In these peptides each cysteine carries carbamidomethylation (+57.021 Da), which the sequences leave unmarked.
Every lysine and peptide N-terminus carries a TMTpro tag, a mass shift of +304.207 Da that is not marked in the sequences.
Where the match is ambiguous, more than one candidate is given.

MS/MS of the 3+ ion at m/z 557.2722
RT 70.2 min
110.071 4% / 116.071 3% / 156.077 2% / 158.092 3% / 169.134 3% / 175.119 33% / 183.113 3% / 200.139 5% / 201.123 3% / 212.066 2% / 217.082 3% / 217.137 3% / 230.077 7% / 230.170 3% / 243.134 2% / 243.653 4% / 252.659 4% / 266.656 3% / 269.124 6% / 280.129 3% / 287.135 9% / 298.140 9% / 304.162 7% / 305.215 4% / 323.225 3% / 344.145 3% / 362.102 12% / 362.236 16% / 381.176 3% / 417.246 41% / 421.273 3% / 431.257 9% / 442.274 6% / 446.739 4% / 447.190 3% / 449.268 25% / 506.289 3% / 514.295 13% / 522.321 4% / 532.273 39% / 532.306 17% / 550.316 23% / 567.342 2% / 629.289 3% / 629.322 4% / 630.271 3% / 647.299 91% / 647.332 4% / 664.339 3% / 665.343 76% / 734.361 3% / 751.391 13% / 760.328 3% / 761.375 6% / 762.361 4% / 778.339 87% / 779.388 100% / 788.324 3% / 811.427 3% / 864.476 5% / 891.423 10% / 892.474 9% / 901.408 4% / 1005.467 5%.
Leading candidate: GSTDNLMDDIER - almost certain, 99%
Mods: only the fixed ones
Molecular formula: C61[13C]7H113N17[15N]2O27S
Error: -0.1 ppm
Explained intensity: 86%
Bonds covered: 11 of 11
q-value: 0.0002
Species: Rattus norvegicus
Order not fixed by the main ion series: none
Fragment assignments: 158.092 is y1-NH3; 175.119 is y1; 217.082 is int. TD; 230.077 is int. DN; 243.134 is int. IE; 287.135 is y2-NH3; 304.162 is y2; 305.215 is cleaved tag; 344.145 is int. DDI; 362.102 is int. MDD; 362.236 is b1; 417.246 is y3; 421.273 is a2; 431.257 is b2-H2O; 449.268 is b2; 522.321 is a3; 532.273 is y4; 532.306 is b3-H2O; 550.316 is b3; 629.289 is y5-H2O; 630.271 is y5-NH3; 647.299 is y5; 647.332 is b4-H2O; 665.343 is b4; 751.391 is a5; 760.328 is y6-H2O; 761.375 is b5-H2O; 762.361 is b5-NH3; 778.339 is y6; 779.388 is b5; 864.476 is a6; 891.423 is y7; 892.474 is b6; 1005.467 is y8

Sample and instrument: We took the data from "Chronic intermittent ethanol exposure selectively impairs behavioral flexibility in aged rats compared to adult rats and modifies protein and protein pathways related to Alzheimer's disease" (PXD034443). The sample is from Rattus norvegicus. Recorded for this sample: material: hippocampus; time: young adult (8 weeks old at start); tmt mix: ethanol gavage and water gavage rats; fraction: 6. Protease: trypsin. Tandem mass spectra were obtained on Q Exactive HF.